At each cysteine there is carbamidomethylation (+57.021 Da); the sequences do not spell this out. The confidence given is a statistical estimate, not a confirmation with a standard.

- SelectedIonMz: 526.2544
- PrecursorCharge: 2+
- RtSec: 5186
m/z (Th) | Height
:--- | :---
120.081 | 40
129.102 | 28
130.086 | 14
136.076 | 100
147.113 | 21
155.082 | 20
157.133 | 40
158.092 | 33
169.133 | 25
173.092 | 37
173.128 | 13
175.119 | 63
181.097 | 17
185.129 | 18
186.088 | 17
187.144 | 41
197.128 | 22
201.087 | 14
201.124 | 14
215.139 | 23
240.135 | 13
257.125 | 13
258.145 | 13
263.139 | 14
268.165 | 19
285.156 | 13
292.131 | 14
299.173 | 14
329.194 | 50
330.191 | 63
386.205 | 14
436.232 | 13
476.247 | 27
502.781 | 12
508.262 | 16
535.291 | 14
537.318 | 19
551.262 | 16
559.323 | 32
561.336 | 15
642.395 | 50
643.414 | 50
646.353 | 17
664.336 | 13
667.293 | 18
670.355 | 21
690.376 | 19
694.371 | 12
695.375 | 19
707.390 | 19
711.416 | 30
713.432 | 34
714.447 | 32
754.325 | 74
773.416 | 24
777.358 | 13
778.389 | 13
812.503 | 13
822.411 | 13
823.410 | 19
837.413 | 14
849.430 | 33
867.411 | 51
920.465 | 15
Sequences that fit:
#1 MAANLDFNR | 90%
Mods: none; Molecular formula: C44H70N14O14S; Calculated mass: 1050.4917 Da; Bond coverage: 7 of 8; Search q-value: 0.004; Source protein: Possible dioxygenase (Rv3161c, O53311); Location: 134-142; Organism: Mycobacterium tuberculosis; Residues whose order the peaks leave open: F7-N8
Ion assignments:
120.081 immonium F
158.092 y1-NH3
175.119 y1
436.232 y3
551.262 y4
664.336 y5
778.389 y6
849.430 y7
920.465 y8

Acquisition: The biological material was derived from Mycobacterium tuberculosis H37Rv. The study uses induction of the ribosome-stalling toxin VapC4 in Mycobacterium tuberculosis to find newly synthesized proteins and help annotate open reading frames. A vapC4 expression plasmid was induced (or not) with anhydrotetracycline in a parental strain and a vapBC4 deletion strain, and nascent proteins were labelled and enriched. The enzyme used for digestion was trypsin. Instrument | Orbitrap Eclipse.